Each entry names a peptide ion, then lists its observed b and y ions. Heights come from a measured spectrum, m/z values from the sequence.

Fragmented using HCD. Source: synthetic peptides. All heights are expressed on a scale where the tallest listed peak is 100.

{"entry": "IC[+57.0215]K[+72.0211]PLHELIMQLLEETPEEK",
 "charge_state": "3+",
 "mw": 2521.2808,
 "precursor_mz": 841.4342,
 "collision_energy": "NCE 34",
 "mz": [147.113,276.155,405.198,502.251,603.298,732.341,861.384,974.468,1087.552,1215.610,1346.651],
 "int": [9,23,8,100,30,31,53,62,22,14,13],
 "annotation": ["y1","y2","y3","y4","y5","y6","y7","y8","y9","y10","y11"]}

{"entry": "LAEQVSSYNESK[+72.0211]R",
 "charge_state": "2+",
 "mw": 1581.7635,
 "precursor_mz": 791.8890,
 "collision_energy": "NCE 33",
 "mz": [175.119,185.128,314.171,375.235,442.230,462.267,541.298,591.310,628.330,705.353,868.416,955.448,1042.480,1141.548,1269.607,1398.650,1469.687],
 "int": [9,20,9,2,10,11,3,6,1,14,16,26,100,36,10,5,3],
 "annotation": ["y1","b2","b3","y2","b4","y3","b5","y4","b6","y5","y6","y7","y8","y9","y10","y11","y12"]}

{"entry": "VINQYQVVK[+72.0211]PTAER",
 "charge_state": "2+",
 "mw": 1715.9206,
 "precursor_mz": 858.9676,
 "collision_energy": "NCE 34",
 "mz": [175.119,213.160,304.162,327.203,375.199,455.261,476.246,573.299,618.325,746.383,773.415,845.452,872.484,971.552,1099.611,1262.674,1390.733,1504.775],
 "int": [31,22,3,17,4,12,4,100,9,3,61,4,77,54,72,58,14,13],
 "annotation": ["y1","b2","y2","b3","y3","b4","y4","y5","b5","b6","y6","b7","y7","y8","y9","y10","y11","y12"]}

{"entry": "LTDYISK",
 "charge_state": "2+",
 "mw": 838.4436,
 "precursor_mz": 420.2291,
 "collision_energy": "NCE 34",
 "mz": [147.113,215.139,234.145,330.166,347.229,493.229,510.292,625.319,726.367],
 "int": [18,11,100,3,33,5,31,34,50],
 "annotation": ["y1","b2","y2","b3","y3","b4","y4","y5","y6"]}

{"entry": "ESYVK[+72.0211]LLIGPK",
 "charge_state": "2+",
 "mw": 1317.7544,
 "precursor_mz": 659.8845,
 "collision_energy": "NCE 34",
 "mz": [147.113,217.082,244.166,301.187,414.271,527.355,640.439,840.555,939.624],
 "int": [100,16,27,41,26,21,41,60,19],
 "annotation": ["y1","b2","y2","y3","y4","y5","y6","y7","y8"]}